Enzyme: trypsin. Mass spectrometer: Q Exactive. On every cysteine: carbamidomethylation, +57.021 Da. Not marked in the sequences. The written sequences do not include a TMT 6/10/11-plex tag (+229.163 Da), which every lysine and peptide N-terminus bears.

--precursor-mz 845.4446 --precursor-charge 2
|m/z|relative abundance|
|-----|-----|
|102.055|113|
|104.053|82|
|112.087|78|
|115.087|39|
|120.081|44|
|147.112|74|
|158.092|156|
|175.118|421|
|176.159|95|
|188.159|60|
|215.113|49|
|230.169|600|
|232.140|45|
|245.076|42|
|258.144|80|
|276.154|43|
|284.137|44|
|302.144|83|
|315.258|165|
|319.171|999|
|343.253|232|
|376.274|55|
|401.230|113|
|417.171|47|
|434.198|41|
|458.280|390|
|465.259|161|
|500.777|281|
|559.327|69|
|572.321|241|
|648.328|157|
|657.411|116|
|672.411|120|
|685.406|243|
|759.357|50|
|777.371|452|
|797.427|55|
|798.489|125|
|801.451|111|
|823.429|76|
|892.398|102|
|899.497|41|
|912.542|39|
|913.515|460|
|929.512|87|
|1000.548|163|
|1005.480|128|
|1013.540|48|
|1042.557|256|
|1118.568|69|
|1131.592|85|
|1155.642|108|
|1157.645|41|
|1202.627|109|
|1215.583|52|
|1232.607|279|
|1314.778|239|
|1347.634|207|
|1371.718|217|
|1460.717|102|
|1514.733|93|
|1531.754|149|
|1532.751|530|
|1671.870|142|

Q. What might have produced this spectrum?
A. LDNLLDELTDSGR
Certainty: near certain, 99%

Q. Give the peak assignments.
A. 175.118 = y1 | 232.140 = y2 | 319.171 = y3 | 434.198 = y4 | 648.328 = y6 | 777.371 = y7 | 892.398 = y8 | 1005.480 = y9 | 1118.568 = y10 | 1232.607 = y11 | 1347.634 = y12 | 343.253 = b1 | 458.280 = b2 | 572.321 = b3 | 685.406 = b4 | 798.489 = b5 | 913.515 = b6 | 1042.557 = b7 | 1155.642 = b8 | 1371.718 = b10 | 158.092 = y1-NH3 | 215.113 = y2-NH3 | 302.144 = y3-NH3 | 417.171 = y4-NH3 | 759.357 = y7-H2O | 1215.583 = y11-NH3 | 315.258 = a1 | 657.411 = a4 | 245.076 = internal DE | 102.055 = immonium E | 112.087 = immonium R-NH3 | 230.169 = cleaved tag

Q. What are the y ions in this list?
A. y1, y2, y3, y4, y6, y7, y8, y9, y10, y11 and y12.